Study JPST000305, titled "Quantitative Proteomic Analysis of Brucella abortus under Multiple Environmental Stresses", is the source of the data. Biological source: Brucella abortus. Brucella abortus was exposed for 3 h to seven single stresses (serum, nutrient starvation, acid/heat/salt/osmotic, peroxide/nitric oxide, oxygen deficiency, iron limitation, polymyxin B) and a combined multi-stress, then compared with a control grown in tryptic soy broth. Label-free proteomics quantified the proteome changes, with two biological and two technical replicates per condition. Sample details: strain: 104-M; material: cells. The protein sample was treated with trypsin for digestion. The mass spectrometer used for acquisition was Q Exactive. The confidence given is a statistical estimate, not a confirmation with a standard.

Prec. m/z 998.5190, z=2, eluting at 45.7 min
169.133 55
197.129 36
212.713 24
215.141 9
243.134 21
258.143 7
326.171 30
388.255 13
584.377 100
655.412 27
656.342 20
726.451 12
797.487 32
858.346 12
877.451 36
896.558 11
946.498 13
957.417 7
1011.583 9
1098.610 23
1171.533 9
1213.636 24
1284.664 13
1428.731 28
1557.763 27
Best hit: IEPVEGSADSDVAAAPVLQK
Confidence: very high, 99%
Modifications: none | Chemical formula: C86H142N22O32 | Precursor error: +3.7 ppm | Share of listed intensity explained: 84% | Backbone bonds with an ion: 12 of 19 | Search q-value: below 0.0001 | Neutral mass: 1995.023 Da | Stretches of unproven order: I1-E2, P3-V4, G6-A8, P16-V17, L18-K20
Ion assignments:
- 388.255: y3
- 584.377: y5
- 655.412: y6
- 726.451: y7
- 797.487: y8
- 896.558: y9
- 1011.583: y10
- 1098.610: y11
- 1213.636: y12
- 1428.731: y15
- 1557.763: y16
- 877.451: y18^2+
- 243.134: b2
- 258.143: y2-NH3
- 215.141: a2
- 169.133: int. PV-CO
- 197.129: int. PV
- 326.171: int. EPV